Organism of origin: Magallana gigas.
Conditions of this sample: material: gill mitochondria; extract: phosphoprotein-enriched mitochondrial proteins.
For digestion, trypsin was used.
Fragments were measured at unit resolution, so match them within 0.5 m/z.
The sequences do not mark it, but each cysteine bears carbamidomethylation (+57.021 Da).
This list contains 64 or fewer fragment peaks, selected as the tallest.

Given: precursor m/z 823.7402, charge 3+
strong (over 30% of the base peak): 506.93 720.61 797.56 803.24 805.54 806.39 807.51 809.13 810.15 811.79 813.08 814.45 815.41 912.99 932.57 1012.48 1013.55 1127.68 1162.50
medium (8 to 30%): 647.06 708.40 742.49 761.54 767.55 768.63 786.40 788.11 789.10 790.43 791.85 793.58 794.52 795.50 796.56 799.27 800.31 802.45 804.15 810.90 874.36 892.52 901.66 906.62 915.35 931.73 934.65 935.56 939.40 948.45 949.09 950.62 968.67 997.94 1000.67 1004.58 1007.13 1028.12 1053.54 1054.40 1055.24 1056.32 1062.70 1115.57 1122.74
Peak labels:
- 802.45: y7
- 915.35: y8
- 1012.48: y9
- 506.93: y9²⁺
- 932.57: y17²⁺
- 1053.54: b9
- 948.45: b17²⁺
- 1162.50: b21²⁺
- 720.61: b13-H2O²⁺
- 1013.55: y9 M+1
- 1054.40: b9 M+1
Sequences that fit:
- ELFTDADNFGISFPLDLDVNVK | 90%
Mods: none; Theoretical neutral mass: 2468.2111 Da; Cleavages seen: 7 of 21; Order not shown by the fragments: E1-D5, A6-F9, G10-F13, D16-L17, D18-V21